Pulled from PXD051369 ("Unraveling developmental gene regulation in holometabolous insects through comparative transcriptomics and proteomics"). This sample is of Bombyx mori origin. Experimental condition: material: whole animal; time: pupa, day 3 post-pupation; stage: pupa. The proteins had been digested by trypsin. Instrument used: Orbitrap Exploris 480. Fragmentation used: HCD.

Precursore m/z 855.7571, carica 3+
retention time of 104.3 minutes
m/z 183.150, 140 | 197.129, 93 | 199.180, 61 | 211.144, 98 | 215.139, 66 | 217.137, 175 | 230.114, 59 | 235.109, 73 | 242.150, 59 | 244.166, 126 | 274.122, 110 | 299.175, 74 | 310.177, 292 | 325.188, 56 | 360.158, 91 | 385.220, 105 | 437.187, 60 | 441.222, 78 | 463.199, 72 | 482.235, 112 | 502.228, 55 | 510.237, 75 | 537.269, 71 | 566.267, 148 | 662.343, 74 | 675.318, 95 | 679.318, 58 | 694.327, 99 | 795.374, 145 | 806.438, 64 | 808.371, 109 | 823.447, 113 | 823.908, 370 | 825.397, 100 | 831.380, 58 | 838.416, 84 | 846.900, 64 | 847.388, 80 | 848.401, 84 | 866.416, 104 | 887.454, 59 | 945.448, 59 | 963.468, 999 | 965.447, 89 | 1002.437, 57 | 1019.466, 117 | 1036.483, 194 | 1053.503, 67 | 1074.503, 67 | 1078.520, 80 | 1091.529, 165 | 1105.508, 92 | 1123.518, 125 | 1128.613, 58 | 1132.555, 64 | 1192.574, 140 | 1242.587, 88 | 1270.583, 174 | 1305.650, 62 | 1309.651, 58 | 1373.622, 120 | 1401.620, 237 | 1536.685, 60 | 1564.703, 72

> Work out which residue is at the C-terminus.
Arginine (R)

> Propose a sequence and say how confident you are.
MLDFNNINGLQLTQPATQGGYGGR - very high

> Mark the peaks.
a2 217.14
b3 360.16
y10²⁺ 482.24
y11-H2O²⁺ 537.27
y6 566.27
y7 694.33
y8 795.37
b7-NH3 831.38
b7 848.40
y9 866.42
y10-H2O 945.45
y10 963.47
b9-NH3 1002.44
b9 1019.47
y11-NH3 1074.50
y11 1091.53
b10 1132.56
y12 1192.57
b11-H2O 1242.59
y13 1305.65
Likely co-fragmented peptide: RLDM[Oxidation]FELDSFMYK, 2+, precursor 855.90. Ions: y2 310.18, b3 385.22, y5 675.32, b6 808.37, b8 1036.48, b9 1123.52, b10 1270.58, b11 1401.62